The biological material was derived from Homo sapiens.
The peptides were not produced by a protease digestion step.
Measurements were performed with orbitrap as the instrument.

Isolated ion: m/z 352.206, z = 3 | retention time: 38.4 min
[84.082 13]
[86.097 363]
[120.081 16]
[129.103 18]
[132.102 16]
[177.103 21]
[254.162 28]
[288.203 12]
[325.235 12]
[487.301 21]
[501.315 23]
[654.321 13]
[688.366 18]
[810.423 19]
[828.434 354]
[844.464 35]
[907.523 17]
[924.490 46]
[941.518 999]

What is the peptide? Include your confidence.
IPREAAERL (almost certain)

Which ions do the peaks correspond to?
Imm-L/I at 86.097; y1+ at 132.102; internal PR at 254.162; y2+ at 288.203; internal PREAAE at 654.321; y6+ at 688.366; y7+ at 844.464; y8-NH3+ at 924.490; y8+ at 941.518